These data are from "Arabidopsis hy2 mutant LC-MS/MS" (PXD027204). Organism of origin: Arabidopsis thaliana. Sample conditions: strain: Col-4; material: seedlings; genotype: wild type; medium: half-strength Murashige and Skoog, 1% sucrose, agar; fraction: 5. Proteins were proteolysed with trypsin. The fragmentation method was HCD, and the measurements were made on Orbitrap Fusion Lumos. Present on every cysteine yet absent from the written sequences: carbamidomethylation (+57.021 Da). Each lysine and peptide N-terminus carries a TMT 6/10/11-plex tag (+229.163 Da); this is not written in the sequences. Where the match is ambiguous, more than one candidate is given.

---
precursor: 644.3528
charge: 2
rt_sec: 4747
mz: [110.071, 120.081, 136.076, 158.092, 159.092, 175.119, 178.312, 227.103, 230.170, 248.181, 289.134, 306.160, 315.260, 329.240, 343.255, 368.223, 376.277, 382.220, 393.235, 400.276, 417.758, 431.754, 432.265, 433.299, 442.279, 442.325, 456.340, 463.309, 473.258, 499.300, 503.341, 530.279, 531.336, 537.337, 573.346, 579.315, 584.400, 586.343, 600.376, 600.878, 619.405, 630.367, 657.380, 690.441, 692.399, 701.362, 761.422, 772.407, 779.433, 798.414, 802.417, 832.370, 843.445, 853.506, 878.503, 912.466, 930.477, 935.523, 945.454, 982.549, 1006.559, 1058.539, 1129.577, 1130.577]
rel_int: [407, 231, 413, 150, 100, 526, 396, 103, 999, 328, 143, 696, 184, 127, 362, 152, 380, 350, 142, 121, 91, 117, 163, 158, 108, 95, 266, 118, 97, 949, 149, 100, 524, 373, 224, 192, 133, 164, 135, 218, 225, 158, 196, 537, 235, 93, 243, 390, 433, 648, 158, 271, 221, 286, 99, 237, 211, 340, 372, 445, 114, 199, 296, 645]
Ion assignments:
y1 175.119
y2 306.160
y6 832.370
y7 945.454
b1 343.255
b2 456.340
b3 619.405
b4 690.441
b5 853.506
b6 982.549
y1-NH3 158.092
y2-NH3 289.134
a1 315.260
immonium Y 136.076
intact tag 230.170
Rank 1: LLYAYEMR
Reliability: high
Formula: C57[13C]4H95N12[15N]O15S
Precursor error: +1.1 ppm
Matched intensity: 33%
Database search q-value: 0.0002
Observed mass: 1286.691 Da
Stretches of unproven order: none